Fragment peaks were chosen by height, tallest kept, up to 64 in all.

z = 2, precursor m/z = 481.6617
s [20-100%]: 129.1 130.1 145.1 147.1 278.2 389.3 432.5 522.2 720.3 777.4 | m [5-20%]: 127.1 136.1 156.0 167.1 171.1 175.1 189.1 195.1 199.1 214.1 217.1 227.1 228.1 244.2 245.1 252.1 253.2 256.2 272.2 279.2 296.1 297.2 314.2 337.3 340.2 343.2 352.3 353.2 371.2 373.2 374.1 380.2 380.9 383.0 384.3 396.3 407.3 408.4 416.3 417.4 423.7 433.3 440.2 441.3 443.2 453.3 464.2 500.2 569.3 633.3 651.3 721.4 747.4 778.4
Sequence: SGS[Phospho]EDEMK (confidence 70%); or S[Phospho]GSEDEMK (confidence 25%)
Species: Mus musculus
Precursor neutral mass: 961.309 Da
Ions assigned (top candidate): b2-H2O (127.1) | y1-H2O (129.1) | b2 (145.1) | y1 (147.1) | b3-H3PO4 (214.1) | y2 (278.2) | b4-H3PO4 (343.2) | y7-H3PO4 2+ (389.3) | y3 (407.3) | b4 (441.3) | y4 (522.2) | y5 (651.3) | y6-H3PO4 (720.3) | y6-H3PO4 M+1 (721.4) | y7-H3PO4 (777.4) | y7-H3PO4 M+1 (778.4)

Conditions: The sample derives from Mus musculus. Mass spectrometer: Orbitrap Fusion Lumos. Low-resolution MS/MS; allow 0.5 m/z on fragment masses.